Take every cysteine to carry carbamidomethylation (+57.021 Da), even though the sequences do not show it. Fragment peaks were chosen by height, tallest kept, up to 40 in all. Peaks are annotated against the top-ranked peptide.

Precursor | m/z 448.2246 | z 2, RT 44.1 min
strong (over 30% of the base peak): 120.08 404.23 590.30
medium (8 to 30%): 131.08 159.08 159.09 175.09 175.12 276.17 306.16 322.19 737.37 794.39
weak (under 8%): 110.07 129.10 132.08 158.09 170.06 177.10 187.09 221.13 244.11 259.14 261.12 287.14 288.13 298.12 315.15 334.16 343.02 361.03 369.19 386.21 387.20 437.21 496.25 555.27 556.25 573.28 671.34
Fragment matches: imm. F (120.08), a2 (131.08), y1-NH3 (158.09), b2 (159.08), imm. W (159.09), y1 (175.12), y2-NH3 (259.14), y2 (276.17), y4-NH3²⁺ (287.14), b3-H2O (288.13), internal WQ (315.15), internal FW (334.16), y5²⁺ (369.19), y3-H2O (386.21), y3-NH3 (387.20), y3 (404.23), y4-NH3 (573.28), y4 (590.30), y5 (737.37), y6 (794.39)
Peptide: TGFWQTR
Posterior probability: 99%
Modified residues: none
Theoretical neutral mass: 894.4348 Da
Mass error: -0.2 ppm
Cleavages seen: 6 of 6

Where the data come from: organism=Homo sapiens. Fragmented using HCD.